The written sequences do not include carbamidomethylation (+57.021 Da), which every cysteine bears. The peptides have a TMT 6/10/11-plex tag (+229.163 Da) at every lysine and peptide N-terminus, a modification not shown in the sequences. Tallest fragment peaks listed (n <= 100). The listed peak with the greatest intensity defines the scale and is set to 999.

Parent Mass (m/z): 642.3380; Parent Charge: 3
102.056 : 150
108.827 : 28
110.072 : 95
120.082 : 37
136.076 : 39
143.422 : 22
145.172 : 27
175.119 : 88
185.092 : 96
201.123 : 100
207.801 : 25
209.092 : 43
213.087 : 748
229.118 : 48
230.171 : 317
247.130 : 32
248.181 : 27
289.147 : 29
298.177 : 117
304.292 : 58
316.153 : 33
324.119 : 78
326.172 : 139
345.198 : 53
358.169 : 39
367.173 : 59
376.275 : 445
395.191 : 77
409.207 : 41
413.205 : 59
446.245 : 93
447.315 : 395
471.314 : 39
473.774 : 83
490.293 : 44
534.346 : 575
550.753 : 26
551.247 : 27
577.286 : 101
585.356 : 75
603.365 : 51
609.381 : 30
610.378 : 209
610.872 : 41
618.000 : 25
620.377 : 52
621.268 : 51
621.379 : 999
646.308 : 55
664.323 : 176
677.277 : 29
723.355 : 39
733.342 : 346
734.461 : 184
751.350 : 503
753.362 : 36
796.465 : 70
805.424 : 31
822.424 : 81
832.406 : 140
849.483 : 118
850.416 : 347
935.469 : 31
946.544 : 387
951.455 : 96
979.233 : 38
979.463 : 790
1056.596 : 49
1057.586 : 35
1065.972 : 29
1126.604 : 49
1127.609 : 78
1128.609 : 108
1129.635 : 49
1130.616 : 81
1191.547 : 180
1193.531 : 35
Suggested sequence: DTMSSVEPDISSAK
How sure: 99%
Elemental formula: C75[13C]8H139N17[15N]2O30S; Mass error: +2.9 ppm; Order not fixed by the main ion series: none
Peak assignments: 102.056 is E immonium | 185.092 is internal PD-28 | 201.123 is internal IS | 213.087 is internal PD | 229.118 is internal VE | 230.171 is cleaved tag | 316.153 is internal SVE | 326.172 is internal VEP | 345.198 is b(1) | 376.275 is y(1) | 413.205 is internal SVEP | 446.245 is b(2) | 447.315 is y(2) | 473.774 is y(7)^2+ | 534.346 is y(3) | 577.286 is b(3) | 603.365 is y(4)-18 | 621.379 is y(4) | 646.308 is b(4)-18 | 664.323 is b(4) | 723.355 is a(5) | 733.342 is b(5)-18 | 734.461 is y(5) | 751.350 is b(5) | 822.424 is a(6) | 832.406 is b(6)-18 | 849.483 is y(6) | 850.416 is b(6) | 946.544 is y(7) | 979.463 is b(7) | 1057.586 is y(8)-18 | 1191.547 is b(9)

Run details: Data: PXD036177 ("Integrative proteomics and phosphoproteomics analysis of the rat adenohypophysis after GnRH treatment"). The biological source of the sample is Rattus norvegicus. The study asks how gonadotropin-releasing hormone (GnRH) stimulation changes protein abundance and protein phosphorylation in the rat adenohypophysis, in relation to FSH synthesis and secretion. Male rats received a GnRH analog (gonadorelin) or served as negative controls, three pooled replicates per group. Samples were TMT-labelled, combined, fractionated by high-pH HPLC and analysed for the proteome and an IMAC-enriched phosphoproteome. The sample: material: adenohypophysis; multiplexed conditions: negative control and GnRH (gonadorelin) treated. The proteins underwent trypsin digestion. Spectra from Q Exactive HF, fragmentation method HCD.